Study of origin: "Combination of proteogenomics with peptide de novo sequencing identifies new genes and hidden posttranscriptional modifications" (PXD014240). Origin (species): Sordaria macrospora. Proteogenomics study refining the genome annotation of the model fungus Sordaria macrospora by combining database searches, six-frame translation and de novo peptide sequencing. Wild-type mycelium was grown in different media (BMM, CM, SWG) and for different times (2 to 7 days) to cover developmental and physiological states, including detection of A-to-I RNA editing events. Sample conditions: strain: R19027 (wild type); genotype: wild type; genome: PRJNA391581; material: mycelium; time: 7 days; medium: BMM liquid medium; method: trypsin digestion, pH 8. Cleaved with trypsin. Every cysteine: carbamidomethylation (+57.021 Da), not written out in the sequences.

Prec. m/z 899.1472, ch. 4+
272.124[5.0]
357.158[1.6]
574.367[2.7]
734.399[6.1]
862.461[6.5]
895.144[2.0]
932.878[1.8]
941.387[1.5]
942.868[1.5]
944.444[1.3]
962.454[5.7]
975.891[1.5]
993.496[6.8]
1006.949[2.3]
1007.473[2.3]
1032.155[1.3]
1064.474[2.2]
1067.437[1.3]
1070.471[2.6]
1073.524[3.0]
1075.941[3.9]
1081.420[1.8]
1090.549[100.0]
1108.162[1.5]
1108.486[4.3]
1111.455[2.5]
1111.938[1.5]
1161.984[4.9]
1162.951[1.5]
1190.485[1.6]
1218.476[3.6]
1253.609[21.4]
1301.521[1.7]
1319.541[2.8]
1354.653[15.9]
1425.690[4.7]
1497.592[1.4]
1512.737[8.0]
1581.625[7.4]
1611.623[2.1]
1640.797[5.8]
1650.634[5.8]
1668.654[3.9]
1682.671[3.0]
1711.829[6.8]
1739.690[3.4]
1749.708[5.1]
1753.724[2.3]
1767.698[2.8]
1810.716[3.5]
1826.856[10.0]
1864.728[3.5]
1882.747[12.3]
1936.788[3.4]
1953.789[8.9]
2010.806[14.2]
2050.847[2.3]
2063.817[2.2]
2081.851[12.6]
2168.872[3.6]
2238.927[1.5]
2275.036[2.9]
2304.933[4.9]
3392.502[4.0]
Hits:
- [+42.0106]-SAANDDAQHEHTFDSVDAGASATYPMQCSALRK (confidence 99%)
Mods: acetylation on the N-terminus | Elemental formula: C148H225N45O56S2 | Explained intensity: 83% | Source protein: Eukaryotic translation initiation factor 5A (SMACR_01714, A0A8S9A1U8) | Taxon: Sordaria macrospora | Order not fixed by the main ion series: S1-A3, N4-E10, F13-D14, S29-K33
Fragment annotation:
272.124[5.0] b3
357.158[1.6] internal PMQ
574.367[2.7] y5
734.399[6.1] y6
862.461[6.5] y7
895.144[2.0] unknown
932.878[1.8] b17-18^2+
941.387[1.5] unknown
942.868[1.5] unknown
944.444[1.3] unknown
962.454[5.7] unknown
975.891[1.5] unknown
993.496[6.8] y8
1006.949[2.3] unknown
1007.473[2.3] unknown
1032.155[1.3] unknown
1064.474[2.2] unknown
1067.437[1.3] unknown
1070.471[2.6] unknown
1073.524[3.0] y9-17
1075.941[3.9] b21-18^2+
1081.420[1.8] b10
1090.549[100.0] y9
1108.162[1.5] y30^3+
1108.486[4.3] unknown
1111.455[2.5] b22-18^2+
1111.938[1.5] b22-17^2+
1161.984[4.9] b23-18^2+
1162.951[1.5] unknown
1190.485[1.6] a11
1218.476[3.6] b11
1253.609[21.4] y10
1301.521[1.7] b12-18
1319.541[2.8] b12
1354.653[15.9] y11
1425.690[4.7] y12
1497.592[1.4] unknown
1512.737[8.0] y13
1581.625[7.4] b14
1611.623[2.1] unknown
1640.797[5.8] y15
1650.634[5.8] b15-18
1668.654[3.9] b15
1682.671[3.0] unknown
1711.829[6.8] y16
1739.690[3.4] unknown
1749.708[5.1] b16-18
1753.724[2.3] unknown
1767.698[2.8] b16
1810.716[3.5] unknown
1826.856[10.0] y17
1864.728[3.5] b17-18
1882.747[12.3] b17
1936.788[3.4] unknown
1953.789[8.9] b18
2010.806[14.2] b19
2050.847[2.3] unknown
2063.817[2.2] b20-18
2081.851[12.6] b20
2168.872[3.6] b21
2238.927[1.5] unknown
2275.036[2.9] y21
2304.933[4.9] unknown
3392.502[4.0] unknown